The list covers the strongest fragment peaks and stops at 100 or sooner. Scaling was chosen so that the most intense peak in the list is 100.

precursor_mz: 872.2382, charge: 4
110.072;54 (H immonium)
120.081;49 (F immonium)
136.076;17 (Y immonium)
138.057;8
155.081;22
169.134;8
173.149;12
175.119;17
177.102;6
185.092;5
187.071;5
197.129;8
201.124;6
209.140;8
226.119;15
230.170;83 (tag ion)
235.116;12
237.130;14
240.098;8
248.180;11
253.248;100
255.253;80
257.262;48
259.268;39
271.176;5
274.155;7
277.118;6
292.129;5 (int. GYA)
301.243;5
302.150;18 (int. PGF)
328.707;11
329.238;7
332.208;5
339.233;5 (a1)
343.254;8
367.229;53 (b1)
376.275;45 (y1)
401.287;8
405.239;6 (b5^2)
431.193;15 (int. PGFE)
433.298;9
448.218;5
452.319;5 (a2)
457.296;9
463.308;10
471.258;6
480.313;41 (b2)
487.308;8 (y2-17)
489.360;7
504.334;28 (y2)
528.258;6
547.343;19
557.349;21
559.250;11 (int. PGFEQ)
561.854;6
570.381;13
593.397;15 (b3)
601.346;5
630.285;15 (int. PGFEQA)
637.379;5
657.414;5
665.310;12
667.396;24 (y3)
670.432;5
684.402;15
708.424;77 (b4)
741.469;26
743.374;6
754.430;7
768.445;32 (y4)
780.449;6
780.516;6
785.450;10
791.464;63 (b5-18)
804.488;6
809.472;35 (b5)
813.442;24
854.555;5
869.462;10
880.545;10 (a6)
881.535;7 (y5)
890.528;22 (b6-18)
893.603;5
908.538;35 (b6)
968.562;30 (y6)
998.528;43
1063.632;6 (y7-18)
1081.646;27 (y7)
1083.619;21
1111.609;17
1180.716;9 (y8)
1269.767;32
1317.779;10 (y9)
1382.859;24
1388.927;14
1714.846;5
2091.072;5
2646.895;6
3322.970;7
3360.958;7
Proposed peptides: {"(+229.16)-HILDTVPGFEQAIQGYAVHVLSLTYQK(+229.16)": "99%"}
Monoisotopic mass: 3484.9124 Da | Error: +3.2 ppm | Explained intensity: 48% | Bond coverage: 15 of 26 | Protein: Eukaryotic translation initiation factor 3 subunit K (KIW84_040699, A0A9D4XAY7) | Protein positions: 133-159 | Protein's organism: Pisum sativum | Precursor neutral mass: 3484.924 Da | Order not fixed by the main ion series: P7-V18

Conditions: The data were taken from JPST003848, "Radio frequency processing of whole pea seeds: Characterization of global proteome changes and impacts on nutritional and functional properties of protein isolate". The sample derives from Lathyrus oleraceus subsp. oleraceus. Experimental condition: material: seed protein isolate. Peptides were generated by digestion with trypsin. What were the spectra measured on? Q Exactive.